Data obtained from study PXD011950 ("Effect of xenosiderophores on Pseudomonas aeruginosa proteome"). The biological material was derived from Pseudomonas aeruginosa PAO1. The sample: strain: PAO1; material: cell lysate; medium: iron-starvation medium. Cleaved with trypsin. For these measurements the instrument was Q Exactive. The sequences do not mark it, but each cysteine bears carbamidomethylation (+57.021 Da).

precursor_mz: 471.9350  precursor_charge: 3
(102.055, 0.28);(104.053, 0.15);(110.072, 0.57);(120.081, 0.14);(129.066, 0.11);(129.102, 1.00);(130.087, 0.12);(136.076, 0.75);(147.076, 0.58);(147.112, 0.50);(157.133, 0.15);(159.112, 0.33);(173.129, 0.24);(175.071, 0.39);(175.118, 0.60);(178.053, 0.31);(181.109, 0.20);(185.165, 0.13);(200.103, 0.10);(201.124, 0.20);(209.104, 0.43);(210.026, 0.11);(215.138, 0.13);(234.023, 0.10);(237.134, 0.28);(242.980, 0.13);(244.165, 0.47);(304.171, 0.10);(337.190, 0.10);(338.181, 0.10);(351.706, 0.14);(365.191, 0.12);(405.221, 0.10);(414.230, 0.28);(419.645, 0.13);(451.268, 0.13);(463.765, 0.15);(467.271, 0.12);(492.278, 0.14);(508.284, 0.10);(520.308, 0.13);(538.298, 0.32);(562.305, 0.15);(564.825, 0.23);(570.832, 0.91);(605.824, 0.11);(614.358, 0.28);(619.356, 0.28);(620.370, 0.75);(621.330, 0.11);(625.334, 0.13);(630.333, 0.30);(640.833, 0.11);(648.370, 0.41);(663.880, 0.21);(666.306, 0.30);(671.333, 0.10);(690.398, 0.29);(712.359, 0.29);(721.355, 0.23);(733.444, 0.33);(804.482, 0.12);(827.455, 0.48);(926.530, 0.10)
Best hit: SSVTLVHKGNIMK
How sure: 0.99
Alternative assignments: nothing close
Modifications: none; Share of listed intensity explained: 42%; Bond coverage: 9 of 12; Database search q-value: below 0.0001; Protein: Isocitrate dehydrogenase [NADP] (icd, Q02NB5); Location: 225-237; Neutral mass: 1412.783 Da
Fragment matches: [(104.053, "imm. M"), (110.072, "imm. H"), (129.102, "y1-H2O"), (130.087, "y1-NH3"), (147.076, "a2"), (147.112, "y1"), (175.071, "b2"), (337.190, "y6-NH3++"), (414.230, "y7++"), (451.268, "int. TLVH"), (463.765, "y8++"), (520.308, "y9++"), (562.305, "y5"), (570.832, "y10++"), (620.370, "y11++"), (625.334, "b12-H2O++"), (663.880, "y12++"), (690.398, "y6"), (827.455, "y7"), (926.530, "y8")]